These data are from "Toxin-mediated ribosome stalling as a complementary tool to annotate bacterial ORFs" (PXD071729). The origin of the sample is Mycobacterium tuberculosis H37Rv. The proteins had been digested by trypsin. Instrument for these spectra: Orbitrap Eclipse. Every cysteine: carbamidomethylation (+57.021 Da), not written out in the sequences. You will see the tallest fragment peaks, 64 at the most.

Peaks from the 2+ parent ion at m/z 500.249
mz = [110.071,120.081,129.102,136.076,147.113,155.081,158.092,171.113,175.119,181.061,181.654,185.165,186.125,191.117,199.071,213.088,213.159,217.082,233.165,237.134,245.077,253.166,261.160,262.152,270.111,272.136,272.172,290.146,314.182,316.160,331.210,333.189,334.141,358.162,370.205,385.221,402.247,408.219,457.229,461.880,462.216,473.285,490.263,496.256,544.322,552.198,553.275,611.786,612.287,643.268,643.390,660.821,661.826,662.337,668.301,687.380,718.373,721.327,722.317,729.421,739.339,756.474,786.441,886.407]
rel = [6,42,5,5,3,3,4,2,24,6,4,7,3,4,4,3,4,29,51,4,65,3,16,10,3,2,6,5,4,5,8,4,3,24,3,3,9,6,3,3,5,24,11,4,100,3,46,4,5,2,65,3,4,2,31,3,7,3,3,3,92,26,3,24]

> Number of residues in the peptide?
It has 9 residues.

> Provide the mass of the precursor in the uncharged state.
Taking the proton mass 1.00728 off the m/z and then multiplying by 2 gives 998.483 Da.

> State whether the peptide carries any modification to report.
Nope.

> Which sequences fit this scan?
LFADGYTGR (99%)

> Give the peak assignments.
120.081 (imm(F)), 136.076 (imm(Y)), 158.092 (y1-NH3), 175.119 (y1), 233.165 (a2), 261.160 (b2), 316.160 (y3-NH3), 333.189 (y3), 334.141 (internal-FAD), 496.256 (y4), 553.275 (y5), 668.301 (y6), 721.327 (y7-H2O), 722.317 (y7-NH3), 739.339 (y7), 886.407 (y8)
Another precursor seems to contribute: DELVAAAGVR, charge 2, m/z 500.78; its peaks: 245.077 (b2), 331.210 (y3), 358.162 (b3), 402.247 (y4), 457.229 (b4), 473.285 (y5), 544.322 (y6), 643.390 (y7), 756.474 (y8)